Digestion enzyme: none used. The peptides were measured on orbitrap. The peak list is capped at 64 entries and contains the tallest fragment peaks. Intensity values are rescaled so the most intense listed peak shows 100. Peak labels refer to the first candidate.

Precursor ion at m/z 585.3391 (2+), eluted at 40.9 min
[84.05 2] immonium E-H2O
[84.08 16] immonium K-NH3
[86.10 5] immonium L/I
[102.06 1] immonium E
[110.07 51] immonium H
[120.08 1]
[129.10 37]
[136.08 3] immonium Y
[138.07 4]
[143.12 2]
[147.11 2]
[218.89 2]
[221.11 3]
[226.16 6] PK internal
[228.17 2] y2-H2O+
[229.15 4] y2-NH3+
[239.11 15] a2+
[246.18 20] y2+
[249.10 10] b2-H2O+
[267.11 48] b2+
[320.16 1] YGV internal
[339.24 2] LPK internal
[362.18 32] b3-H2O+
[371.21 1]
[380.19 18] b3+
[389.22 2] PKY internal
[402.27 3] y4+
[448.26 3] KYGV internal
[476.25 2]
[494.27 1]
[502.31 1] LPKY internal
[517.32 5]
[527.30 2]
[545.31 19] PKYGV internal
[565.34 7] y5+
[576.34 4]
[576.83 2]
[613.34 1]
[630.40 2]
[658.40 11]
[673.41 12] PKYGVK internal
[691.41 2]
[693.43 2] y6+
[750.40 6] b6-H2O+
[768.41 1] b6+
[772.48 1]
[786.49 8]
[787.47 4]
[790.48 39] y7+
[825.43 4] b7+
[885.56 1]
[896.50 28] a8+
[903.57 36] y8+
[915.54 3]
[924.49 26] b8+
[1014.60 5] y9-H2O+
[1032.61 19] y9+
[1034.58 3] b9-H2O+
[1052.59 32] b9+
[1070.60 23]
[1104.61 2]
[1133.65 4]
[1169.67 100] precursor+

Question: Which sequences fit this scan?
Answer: HELPKYGVKV
Confidence: 0.99
Alternative assignments: none found

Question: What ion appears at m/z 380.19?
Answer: The ion b3+ gives the peak at m/z 380.19; it corresponds to the first 3 residues (HEL), charge 1+.

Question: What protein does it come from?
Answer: Large ribosomal subunit protein uL18 (RPL5, P46777), residues 81 to 90.

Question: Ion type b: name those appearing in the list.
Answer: b2, b3, b6, b7, b8 and b9.